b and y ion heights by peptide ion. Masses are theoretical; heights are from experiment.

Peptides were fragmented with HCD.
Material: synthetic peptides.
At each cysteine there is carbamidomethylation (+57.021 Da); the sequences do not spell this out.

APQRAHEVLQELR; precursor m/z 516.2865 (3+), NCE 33
169.097 4% <b_2>
175.119 16% <y_1>
273.156 1% <y_4^2+>
288.203 38% <y_2>
329.698 3% <y_5^2+>
331.180 40% <b_6^2+>
395.701 100% <b_7^2+>
417.246 18% <y_3>
445.236 47% <b_8^2+>
453.257 5% <b_4>
501.778 13% <b_9^2+>
512.283 4% <y_8^2+>
524.294 5% <b_5>
545.304 56% <y_4>
565.807 9% <b_10^2+>
625.852 10% <y_10^2+>
630.328 7% <b_11^2+>
658.388 84% <y_5>
661.353 22% <b_6>
689.881 45% <y_11^2+>
738.408 47% <y_12^2+>
757.457 51% <y_6>
790.395 14% <b_7>
886.499 27% <y_7>
889.464 5% <b_8>
1002.548 1% <b_9>
1023.558 3% <y_8>

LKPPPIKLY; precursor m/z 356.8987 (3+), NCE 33
170.123 1% <b_3^2+>
182.081 29% <y_1>
218.650 1% <b_4^2+>
242.186 100% <b_2>
267.176 5% <b_5^2+>
295.165 22% <y_2>
317.202 9% <y_5^2+>
323.718 4% <b_6^2+>
339.239 67% <b_3>
365.729 27% <y_6^2+>
387.765 2% <b_7^2+>
414.255 20% <y_7^2+>
423.260 79% <y_3>
436.292 38% <b_4>
478.302 4% <y_8^2+>
533.345 21% <b_5>
536.344 18% <y_4>
633.397 31% <y_5>
646.429 5% <b_6>
730.450 51% <y_6>
827.503 8% <y_7>

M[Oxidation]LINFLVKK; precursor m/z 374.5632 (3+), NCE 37
147.113 92% <y_1>
187.642 3% <y_3^2+>
261.127 20% <b_2>
275.208 100% <y_2>
374.211 31% <b_3>
374.276 63% <y_3>
487.360 23% <y_4>
488.254 5% <b_4>
634.429 14% <y_5>
635.322 3% <b_5>
748.472 12% <y_6>

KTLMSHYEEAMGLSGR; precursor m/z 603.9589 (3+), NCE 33
175.119 63% <y_1>
230.150 8% <b_2>
232.140 10% <y_2>
319.172 31% <y_3>
349.686 18% <b_6^2+>
431.218 10% <b_7^2+>
432.257 16% <y_4>
474.274 2% <b_4>
489.278 100% <y_5>
495.739 22% <b_8^2+>
560.261 27% <b_9^2+>
561.307 6% <b_5>
595.779 22% <b_10^2+>
620.318 65% <y_6>
625.285 33% <y_11^2+>
668.801 22% <y_12^2+>
691.356 53% <y_7>
698.365 27% <b_6>
734.321 16% <y_13^2+>
746.352 4% <b_13^2+>
790.863 24% <y_14^2+>
820.398 45% <y_8>
841.387 41% <y_15^2+>
861.429 4% <b_7>
949.441 49% <y_9>
1112.504 35% <y_10>
1190.551 4% <b_10>
1249.563 4% <y_11>
1336.595 4% <y_12>

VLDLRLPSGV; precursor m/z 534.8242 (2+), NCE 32
118.086 24% <y_1>
175.108 5% <y_2>
213.160 19% <b_2>
328.187 9% <b_3>
359.193 9% <y_4>
597.372 9% <b_5>
628.378 9% <y_6>
710.456 5% <b_6>
741.462 28% <y_7>
856.489 100% <y_8>
951.562 6% <b_9>
969.573 20% <y_9>

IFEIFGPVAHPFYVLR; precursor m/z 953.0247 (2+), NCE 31
175.119 19% <y_1>
261.160 73% <b_2>
288.203 9% <y_2>
390.202 100% <b_3>
503.286 10% <b_4>
599.840 19% <y_10^2+>
628.351 22% <y_11^2+>
701.885 19% <y_12^2+>
707.376 6% <b_6>
758.427 8% <y_13^2+>
794.456 75% <y_6>
822.948 7% <y_14^2+>
896.483 5% <y_15^2+>
931.515 35% <y_7>
1002.552 34% <y_8>
1101.620 6% <y_9>
1111.594 7% <b_10>
1198.673 60% <y_10>
1255.695 96% <y_11>
1402.763 69% <y_12>
1515.847 10% <y_13>
1644.890 7% <y_14>

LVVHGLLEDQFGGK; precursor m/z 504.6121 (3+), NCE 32
147.113 11% <y_1>
204.134 24% <y_2>
204.616 2% <y_4^2+>
213.160 19% <b_2>
253.658 2% <b_5^2+>
261.156 75% <y_3>
310.200 2% <b_6^2+>
408.224 76% <y_4>
431.263 2% <b_8^2+>
449.287 10% <b_4>
488.777 3% <b_9^2+>
506.309 43% <b_5>
536.283 30% <y_5>
600.804 61% <y_11^2+>
619.393 100% <b_6>
650.338 16% <y_12^2+>
651.310 79% <y_6>
699.872 13% <y_13^2+>
732.477 34% <b_7>
780.352 71% <y_7>
861.519 14% <b_8>
893.436 25% <y_8>
976.546 8% <b_9>
1006.520 8% <y_9>
1063.542 46% <y_10>
1104.605 7% <b_10>
1200.601 4% <y_11>

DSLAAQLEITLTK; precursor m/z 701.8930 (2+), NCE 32
147.113 13% <y_1>
203.066 27% <b_2>
248.160 27% <y_2>
316.150 63% <b_3>
361.245 18% <y_3>
387.187 44% <b_4>
458.225 13% <b_5>
462.292 52% <y_4>
508.803 2% <y_9^2+>
575.376 26% <y_5>
586.283 5% <b_6>
699.367 7% <b_7>
704.419 40% <y_6>
817.503 59% <y_7>
828.410 3% <b_8>
945.562 49% <y_8>
1016.599 100% <y_9>
1087.636 73% <y_10>
1200.720 4% <y_11>

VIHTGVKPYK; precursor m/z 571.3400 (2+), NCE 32
147.113 24% <y_1>
213.160 5% <b_2>
310.176 6% <y_2>
350.219 30% <b_3>
407.229 34% <y_3>
416.756 2% <b_8^2+>
451.266 6% <b_4>
465.264 100% <y_8^2+>
508.288 3% <b_5>
521.806 13% <y_9^2+>
535.324 6% <y_4>
607.356 7% <b_6>
634.392 3% <y_5>
691.414 22% <y_6>
735.451 5% <b_7>
792.461 44% <y_7>
929.520 26% <y_8>
995.567 4% <b_9>